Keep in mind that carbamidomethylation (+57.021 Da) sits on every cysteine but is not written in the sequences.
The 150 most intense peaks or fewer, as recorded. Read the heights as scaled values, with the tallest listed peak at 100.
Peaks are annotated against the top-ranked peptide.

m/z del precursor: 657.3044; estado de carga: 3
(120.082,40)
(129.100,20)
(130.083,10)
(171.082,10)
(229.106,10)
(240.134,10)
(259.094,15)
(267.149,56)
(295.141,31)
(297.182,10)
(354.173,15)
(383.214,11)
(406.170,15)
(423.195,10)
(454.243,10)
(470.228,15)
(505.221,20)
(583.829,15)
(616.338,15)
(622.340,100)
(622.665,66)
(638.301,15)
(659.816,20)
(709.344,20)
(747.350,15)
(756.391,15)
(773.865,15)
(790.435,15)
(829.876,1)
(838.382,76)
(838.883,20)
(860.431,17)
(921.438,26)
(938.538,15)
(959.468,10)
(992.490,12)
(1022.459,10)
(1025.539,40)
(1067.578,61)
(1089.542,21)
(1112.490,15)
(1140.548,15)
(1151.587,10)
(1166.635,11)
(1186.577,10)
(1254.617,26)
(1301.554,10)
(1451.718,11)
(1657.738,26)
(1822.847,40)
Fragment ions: 921.438 is y7, 992.490 is y8 +A, 1089.542 is y9 +P, 659.816 is y11^2 +ND, 709.344 is y12^2 +V, 773.865 is y13^2 +E, 838.382 is y14^2 +E, 1822.847 is y15 +F, 295.141 is b2 +FF, 1025.539 is y9-64, 1186.577 is y10-18, 1254.617 is y11-64, 1301.554 is y11-17, 1657.738 is y14-18, 829.876 is y14-17^2, 406.170 is b3-18, 267.149 is a2, 120.082 is immonium F, 838.883 is y14^2 13C
First choice: FFEEVNDPAKNDM(ox)LER (prob. 0.99)
Modifications: oxidation on M13; Calculated monoisotopic mass: 1968.8887 Da; Matched intensity: 46%; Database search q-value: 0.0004; Taxon: Sus scrofa

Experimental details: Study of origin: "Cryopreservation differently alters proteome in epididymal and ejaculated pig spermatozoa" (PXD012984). Species sampled: Sus scrofa domesticus. Experimental condition: material: spermatozoa. Peptides were produced with trypsin as the protease. Data acquired on TripleTOF 5600.